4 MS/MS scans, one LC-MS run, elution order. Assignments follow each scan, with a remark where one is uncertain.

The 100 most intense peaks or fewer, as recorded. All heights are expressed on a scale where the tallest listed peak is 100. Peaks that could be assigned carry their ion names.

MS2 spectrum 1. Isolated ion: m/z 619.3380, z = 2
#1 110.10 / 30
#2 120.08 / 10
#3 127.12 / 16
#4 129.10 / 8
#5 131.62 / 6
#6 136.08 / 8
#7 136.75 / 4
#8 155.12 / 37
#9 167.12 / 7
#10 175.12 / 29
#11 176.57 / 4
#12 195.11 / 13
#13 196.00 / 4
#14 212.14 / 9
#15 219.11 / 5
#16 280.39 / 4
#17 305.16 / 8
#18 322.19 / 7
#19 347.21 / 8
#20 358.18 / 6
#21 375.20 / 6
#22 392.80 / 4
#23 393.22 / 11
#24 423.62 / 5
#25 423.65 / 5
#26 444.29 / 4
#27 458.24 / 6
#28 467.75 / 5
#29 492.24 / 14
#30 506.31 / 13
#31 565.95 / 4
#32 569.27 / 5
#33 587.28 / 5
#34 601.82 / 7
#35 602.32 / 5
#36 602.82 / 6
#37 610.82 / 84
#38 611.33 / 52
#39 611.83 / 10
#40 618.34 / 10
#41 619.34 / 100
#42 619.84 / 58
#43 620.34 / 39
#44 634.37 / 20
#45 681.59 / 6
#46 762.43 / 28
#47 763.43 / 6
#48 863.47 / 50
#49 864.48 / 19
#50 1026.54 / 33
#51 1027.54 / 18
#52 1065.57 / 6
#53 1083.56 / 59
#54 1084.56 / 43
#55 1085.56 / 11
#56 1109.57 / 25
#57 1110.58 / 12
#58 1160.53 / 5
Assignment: none found

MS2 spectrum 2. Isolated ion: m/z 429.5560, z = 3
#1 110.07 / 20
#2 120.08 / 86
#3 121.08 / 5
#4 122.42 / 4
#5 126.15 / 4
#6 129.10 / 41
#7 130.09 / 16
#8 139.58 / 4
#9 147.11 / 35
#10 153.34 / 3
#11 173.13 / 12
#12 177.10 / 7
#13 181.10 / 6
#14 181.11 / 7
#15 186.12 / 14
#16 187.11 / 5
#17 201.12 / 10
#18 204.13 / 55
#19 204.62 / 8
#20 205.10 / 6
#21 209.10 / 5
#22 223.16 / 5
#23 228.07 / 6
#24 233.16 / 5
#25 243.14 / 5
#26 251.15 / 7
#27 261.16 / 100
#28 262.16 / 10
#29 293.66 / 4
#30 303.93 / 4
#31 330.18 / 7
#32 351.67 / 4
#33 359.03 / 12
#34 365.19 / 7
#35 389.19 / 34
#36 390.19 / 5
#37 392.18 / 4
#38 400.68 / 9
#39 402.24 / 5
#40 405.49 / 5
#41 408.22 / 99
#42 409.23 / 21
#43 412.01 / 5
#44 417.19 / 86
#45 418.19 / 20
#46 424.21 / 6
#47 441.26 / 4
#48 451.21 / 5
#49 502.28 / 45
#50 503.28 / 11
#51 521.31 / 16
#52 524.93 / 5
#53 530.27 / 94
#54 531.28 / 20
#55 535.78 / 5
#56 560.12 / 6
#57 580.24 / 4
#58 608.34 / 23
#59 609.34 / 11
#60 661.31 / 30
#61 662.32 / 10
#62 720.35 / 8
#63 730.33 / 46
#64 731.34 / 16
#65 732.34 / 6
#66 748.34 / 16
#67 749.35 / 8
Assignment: no confident match

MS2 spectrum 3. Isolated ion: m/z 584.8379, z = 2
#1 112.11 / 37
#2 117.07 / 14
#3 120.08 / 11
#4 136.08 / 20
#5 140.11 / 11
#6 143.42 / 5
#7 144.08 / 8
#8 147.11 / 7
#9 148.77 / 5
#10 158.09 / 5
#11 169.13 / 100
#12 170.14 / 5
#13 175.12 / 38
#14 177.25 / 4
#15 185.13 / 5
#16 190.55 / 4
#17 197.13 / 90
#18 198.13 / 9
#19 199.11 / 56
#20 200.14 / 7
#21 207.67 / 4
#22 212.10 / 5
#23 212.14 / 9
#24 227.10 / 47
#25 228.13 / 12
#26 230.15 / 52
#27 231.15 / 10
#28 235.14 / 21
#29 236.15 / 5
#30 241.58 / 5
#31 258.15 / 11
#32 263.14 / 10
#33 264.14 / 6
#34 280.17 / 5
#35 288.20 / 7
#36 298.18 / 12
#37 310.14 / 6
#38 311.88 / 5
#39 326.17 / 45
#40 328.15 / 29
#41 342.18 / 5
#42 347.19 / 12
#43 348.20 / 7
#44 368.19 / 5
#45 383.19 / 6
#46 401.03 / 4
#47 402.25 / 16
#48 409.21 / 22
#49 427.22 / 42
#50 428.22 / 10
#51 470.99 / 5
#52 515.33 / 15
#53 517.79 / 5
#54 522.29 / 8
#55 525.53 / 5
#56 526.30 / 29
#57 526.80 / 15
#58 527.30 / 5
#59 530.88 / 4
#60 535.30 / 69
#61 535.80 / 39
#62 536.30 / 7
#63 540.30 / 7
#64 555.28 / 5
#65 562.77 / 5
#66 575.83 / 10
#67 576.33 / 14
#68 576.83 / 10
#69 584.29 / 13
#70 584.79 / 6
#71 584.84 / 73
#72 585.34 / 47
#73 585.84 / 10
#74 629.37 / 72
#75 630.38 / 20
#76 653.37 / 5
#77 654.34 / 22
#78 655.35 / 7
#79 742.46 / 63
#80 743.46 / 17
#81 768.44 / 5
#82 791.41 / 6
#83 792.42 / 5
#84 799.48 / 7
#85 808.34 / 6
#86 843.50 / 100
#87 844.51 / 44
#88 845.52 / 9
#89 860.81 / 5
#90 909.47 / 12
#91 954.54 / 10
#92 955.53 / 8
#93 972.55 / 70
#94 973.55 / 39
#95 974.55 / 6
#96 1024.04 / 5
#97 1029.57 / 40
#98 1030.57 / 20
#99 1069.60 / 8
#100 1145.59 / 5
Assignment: none found

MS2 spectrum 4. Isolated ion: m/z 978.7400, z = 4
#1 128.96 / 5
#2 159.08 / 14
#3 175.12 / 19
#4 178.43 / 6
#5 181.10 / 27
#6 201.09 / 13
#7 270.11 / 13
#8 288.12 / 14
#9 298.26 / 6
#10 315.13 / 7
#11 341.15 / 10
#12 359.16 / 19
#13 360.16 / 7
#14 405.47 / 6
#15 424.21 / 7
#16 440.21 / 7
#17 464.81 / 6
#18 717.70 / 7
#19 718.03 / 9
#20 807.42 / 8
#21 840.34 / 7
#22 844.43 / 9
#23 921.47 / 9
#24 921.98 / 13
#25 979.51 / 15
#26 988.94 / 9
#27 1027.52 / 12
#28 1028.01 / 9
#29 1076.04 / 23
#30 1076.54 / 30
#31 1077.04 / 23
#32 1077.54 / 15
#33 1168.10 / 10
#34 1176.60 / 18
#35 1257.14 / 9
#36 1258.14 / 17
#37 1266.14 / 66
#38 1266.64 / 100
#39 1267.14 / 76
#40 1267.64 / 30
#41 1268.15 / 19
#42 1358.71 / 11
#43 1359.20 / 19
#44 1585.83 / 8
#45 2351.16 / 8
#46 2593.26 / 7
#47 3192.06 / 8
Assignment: none found

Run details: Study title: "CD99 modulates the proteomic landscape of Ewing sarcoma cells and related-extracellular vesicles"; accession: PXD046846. Sample species: Homo sapiens. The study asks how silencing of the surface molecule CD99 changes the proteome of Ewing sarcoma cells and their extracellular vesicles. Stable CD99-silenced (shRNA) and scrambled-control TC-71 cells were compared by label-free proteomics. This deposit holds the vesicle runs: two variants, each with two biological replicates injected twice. Conditions of this sample: strain: TC-71; material: extracellular vesicles from cell culture medium; health: Ewing sarcoma; medium: IMDM with 10% vesicle-depleted fetal bovine serum; time: 24 h conditioning; extract: RIPA lysate, tryptic digest. Peptides were generated by digestion with trypsin. Instrument | Q Exactive.